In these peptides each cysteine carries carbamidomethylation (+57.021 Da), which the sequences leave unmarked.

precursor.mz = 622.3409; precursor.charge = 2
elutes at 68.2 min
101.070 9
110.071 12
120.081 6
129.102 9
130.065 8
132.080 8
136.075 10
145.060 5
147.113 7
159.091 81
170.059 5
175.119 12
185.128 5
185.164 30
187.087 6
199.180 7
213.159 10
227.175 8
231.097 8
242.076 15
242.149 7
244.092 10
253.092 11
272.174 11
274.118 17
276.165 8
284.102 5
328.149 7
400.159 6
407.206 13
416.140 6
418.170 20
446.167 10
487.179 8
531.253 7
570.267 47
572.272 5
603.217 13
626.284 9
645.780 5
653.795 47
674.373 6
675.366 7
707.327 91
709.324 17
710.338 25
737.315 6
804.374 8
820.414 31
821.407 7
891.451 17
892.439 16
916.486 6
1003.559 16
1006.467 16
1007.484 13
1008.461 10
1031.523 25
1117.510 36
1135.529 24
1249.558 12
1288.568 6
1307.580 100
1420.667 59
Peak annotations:
mz,ion
129.102,y1-18
147.113,y1
185.164,a2
213.159,b2
674.373,y6
1031.523,y9
Top candidate: LVDELGLDEIK - 0.90
PTMs: none
Chemical formula: C55H94N12O20
Calculated monoisotopic mass: 1242.6707 Da
Precursor mass error: -2.8 ppm
Share of listed intensity explained: 8%
Backbone bonds with an ion: 3 of 10
Species: Drosophila melanogaster
Further peaks fit a co-eluting peptide: GSDWLGDQDAIHYMTR, 3+, precursor 622.28. Ions: b2 145.060, y1 175.119, y2 276.165, y3 407.206, b4 446.167, y4 570.267, y5 707.327, y6 820.414, y7 891.451, y10 1249.558

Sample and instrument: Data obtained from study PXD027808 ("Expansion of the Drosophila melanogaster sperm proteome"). The sample derives from Drosophila melanogaster. Recorded for this sample: strain: w1118; material: sperm from seminal vesicles; time: 7 days old; medium: cornmeal medium. The digesting enzyme was trypsin. Measured on Q Exactive.